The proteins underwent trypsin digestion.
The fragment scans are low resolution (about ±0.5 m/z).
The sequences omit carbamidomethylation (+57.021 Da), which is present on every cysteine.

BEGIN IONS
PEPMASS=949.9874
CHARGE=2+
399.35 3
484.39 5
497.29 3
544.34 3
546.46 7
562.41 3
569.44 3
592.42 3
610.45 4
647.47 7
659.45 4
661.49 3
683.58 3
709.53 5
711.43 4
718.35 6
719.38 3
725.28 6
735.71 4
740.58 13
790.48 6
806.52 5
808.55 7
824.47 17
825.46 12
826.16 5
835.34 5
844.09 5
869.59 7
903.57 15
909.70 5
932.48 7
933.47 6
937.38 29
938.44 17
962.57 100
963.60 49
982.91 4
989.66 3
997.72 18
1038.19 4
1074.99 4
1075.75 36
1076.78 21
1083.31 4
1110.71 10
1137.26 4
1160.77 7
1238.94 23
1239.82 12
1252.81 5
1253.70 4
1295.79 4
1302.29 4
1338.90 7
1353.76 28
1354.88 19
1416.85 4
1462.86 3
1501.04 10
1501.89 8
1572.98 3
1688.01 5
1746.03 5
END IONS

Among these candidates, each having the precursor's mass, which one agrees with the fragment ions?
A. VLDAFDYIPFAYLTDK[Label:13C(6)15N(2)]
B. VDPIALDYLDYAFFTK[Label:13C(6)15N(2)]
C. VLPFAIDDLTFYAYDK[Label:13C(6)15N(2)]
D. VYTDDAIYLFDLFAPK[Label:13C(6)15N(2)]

Best fit: A

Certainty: 99%
What each peak is:
mz,ion
484.39,y4
647.47,y5
718.35,y6
962.57,y8
1075.75,y9
1238.94,y10
1353.76,y11
1501.04,y12
844.09,y14++
399.35,b4
546.46,b5
661.49,b6
824.47,b7
937.38,b8
1252.81,b11
806.52,b7-H2O
719.38,y6 M+1
825.46,b7 M+1
938.44,b8 M+1
963.60,y8 M+1
1076.78,y9 M+1
1239.82,y10 M+1
1253.70,b11 M+1
1354.88,y11 M+1
1501.89,y12 M+1